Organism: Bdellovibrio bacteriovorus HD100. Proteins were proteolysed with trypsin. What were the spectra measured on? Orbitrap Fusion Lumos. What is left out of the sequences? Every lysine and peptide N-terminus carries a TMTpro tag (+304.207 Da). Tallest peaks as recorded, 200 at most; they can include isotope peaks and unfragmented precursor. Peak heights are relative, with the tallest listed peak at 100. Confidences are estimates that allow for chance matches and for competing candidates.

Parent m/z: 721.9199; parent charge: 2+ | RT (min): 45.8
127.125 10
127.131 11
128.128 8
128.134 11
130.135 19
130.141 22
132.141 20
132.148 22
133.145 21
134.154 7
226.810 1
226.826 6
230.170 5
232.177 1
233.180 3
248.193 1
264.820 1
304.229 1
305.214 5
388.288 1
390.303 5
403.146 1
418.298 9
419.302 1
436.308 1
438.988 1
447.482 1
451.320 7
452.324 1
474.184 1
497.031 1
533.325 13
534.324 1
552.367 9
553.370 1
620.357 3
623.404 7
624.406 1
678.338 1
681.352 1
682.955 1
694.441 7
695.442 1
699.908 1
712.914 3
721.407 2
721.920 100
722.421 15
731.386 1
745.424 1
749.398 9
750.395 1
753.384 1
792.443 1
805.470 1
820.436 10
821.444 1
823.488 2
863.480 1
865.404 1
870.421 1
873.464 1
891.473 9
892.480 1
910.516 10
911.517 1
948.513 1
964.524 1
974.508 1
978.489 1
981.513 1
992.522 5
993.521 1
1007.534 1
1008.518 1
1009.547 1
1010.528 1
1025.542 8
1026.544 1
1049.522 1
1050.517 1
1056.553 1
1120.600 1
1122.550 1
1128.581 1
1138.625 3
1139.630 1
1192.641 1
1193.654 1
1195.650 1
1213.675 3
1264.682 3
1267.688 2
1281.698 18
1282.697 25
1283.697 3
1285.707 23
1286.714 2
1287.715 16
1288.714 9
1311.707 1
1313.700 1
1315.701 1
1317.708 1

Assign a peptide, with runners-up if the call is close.
IDSEAATK (very high, 99%)

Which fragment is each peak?
- y1 +K, 451.320
- y2 +T, 552.367
- y3 +A, 623.404
- y4 +A, 694.441
- y5 +E, 823.488
- y6 +S, 910.516
- y7 +D, 1025.542
- b1 +I, 418.298
- b2 +D, 533.325
- b3 +S, 620.357
- b4 +E, 749.398
- b5 +A, 820.436
- b6 +A, 891.473
- b7 +T, 992.522
- y5-H2O, 805.470
- y7-H2O, 1007.534
- y7-NH3, 1008.518
- b4-H2O, 731.386
- b6-H2O, 873.464
- b7-H2O, 974.508
- a1, 390.303
- a4, 721.407
- a5, 792.443
- a6, 863.480
- a7, 964.524
- p-H2O²⁺, 712.914
- p²⁺, 721.920
- internal DSEA, 403.146
- intact tag, 305.214
- reporter, 127.125
- reporter, 127.131
- reporter, 128.128
- reporter, 128.134
- reporter, 130.135
- reporter, 130.141
- reporter, 132.141
- reporter, 132.148
- reporter, 133.145
- reporter, 134.154
- b1 M+1, 419.302
- y1 M+1, 452.324
- b2 M+1, 534.324
- y2 M+1, 553.370
- y3 M+1, 624.406
- y4 M+1, 695.442
- p²⁺ M+1, 722.421
- b4 M+1, 750.395
- b5 M+1, 821.444
- b6 M+1, 892.480
- y6 M+1, 911.517
- b7 M+1, 993.521
- y7 M+1, 1026.544

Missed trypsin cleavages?
No missed sites.

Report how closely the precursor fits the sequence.
Since the calculated m/z is 721.9210, the error works out to -1.5 ppm.

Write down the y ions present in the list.
y1, y2, y3, y4, y5, y6 and y7.